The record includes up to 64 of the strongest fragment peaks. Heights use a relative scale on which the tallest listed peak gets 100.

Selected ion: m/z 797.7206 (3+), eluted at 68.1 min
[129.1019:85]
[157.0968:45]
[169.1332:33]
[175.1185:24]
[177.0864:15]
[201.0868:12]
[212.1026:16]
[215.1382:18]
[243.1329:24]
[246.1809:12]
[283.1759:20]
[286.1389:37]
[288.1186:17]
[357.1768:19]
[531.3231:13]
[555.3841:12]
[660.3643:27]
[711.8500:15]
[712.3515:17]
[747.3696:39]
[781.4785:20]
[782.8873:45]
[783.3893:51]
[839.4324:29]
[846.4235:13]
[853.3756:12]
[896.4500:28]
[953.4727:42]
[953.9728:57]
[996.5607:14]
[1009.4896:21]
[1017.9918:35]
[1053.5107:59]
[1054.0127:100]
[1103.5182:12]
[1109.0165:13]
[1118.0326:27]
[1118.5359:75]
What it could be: {"[Carbamyl]-LEAENNLAAYRQEADEATLAR": "99%"}
Modifications: carbamylation on the N-terminus
Chemical formula: C99H159N31O38
Calculated monoisotopic mass: 2390.1462 Da
Precursor mass error: -2.6 ppm
Intensity explained: 74%
Bonds covered: 13 of 20
Protein match: Glial fibrillary acidic protein (GFAP, P14136)
Position in protein: 163-183
Species: Homo sapiens
Precursor neutral mass: 2390.140 Da
Annotated peaks: 175.1185 = y1; 531.3231 = y5; 660.3643 = y6; 846.4235 = y8; 711.8500 = y12²⁺; 747.3696 = y13²⁺; 782.8873 = y14²⁺; 839.4324 = y15²⁺; 896.4500 = y16²⁺; 953.4727 = y17²⁺; 1017.9918 = y18²⁺; 1053.5107 = y19²⁺; 1118.0326 = y20²⁺; 157.0968 = b1; 286.1389 = b2; 357.1768 = b3; 1109.0165 = b20²⁺; 129.1019 = a1; 201.0868 = int(EA); 215.1382 = int(TL); 712.3515 = y12²⁺ 13C; 783.3893 = y14²⁺ 13C; 953.9728 = y17²⁺ 13C; 1054.0127 = y19²⁺ 13C

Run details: The sample originates from Homo sapiens. Proteins were cut into peptides with trypsin. The technique used to fragment the peptides was HCD.